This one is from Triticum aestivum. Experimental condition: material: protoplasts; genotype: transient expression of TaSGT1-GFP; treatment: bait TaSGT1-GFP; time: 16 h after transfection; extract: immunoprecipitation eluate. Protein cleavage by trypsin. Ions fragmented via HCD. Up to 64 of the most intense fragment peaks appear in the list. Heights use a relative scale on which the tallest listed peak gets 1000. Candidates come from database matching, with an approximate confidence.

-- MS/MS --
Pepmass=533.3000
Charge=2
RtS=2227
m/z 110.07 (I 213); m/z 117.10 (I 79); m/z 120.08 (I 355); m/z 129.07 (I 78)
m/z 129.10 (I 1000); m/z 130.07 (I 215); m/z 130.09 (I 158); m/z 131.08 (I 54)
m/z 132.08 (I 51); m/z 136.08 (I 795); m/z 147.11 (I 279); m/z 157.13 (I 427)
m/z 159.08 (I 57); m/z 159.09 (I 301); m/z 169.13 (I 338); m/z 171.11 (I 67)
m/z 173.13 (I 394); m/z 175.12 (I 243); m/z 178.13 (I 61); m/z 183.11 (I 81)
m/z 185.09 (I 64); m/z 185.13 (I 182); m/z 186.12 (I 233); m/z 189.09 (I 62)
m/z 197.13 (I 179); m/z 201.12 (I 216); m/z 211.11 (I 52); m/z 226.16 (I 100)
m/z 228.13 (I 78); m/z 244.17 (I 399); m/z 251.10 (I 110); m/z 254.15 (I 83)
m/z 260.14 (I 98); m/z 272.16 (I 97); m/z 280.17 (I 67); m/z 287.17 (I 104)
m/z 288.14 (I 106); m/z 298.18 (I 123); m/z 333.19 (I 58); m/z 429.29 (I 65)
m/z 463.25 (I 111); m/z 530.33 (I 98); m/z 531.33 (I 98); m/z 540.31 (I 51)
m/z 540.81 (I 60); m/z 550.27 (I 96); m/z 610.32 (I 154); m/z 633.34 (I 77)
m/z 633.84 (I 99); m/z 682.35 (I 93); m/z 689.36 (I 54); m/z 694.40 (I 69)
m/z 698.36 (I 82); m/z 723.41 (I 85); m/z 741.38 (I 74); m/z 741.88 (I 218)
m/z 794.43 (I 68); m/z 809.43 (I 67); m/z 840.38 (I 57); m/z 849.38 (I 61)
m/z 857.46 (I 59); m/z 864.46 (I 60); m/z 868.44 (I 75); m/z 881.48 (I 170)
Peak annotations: 120.08 (Imm-F), 129.10 (y(1)-H2O+), 130.09 (y(1)-NH3+), 147.11 (y(1)+), 157.13 (a(2)+), 185.13 (b(2)+), 244.17 (a(3)+), 254.15 (b(3)-H2O+), 272.16 (b(3)+), 463.25 (y(4)+), 610.32 (y(5)+), 723.41 (y(6)+), 881.48 (y(8)+)
Peptide: ALSALFSQTK
ID confidence: 99%
Modified residues: none
Calculated monoisotopic mass: 1064.5866 Da
Share of listed intensity explained: 36%
Cleavages seen: 6 of 9